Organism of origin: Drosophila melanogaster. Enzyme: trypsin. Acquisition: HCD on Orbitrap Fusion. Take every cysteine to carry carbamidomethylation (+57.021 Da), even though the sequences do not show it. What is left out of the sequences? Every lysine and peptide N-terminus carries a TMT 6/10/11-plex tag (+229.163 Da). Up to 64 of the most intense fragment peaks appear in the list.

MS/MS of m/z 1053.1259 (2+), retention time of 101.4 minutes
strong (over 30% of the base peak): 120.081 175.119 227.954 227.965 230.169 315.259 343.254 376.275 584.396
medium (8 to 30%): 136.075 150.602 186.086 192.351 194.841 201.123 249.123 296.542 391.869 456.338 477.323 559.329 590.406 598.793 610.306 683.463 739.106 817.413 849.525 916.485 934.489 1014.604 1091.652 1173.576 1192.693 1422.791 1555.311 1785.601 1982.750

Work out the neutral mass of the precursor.
2104.237 Da [(m/z − 1.00728) × 2].

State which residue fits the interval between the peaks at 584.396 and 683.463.
The gap is 99.067, which matches valine (V), residue mass 99.068.

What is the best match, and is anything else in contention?
* LLQVTETELSTALTK, 0.99

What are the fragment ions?
230.169: intact tag; 315.259: a1; 343.254: b1; 376.275: y1; 456.338: b2; 477.323: y2; 584.396: b3; 590.406: y3; 683.463: b4; 849.525: y6; 1014.604: b7; 1091.652: y8; 1192.693: y9; 1422.791: y11

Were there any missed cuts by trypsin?
No missed sites.

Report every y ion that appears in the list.
y1, y2, y3, y6, y8, y9 and y11.

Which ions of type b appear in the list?
b1, b2, b3, b4 and b7.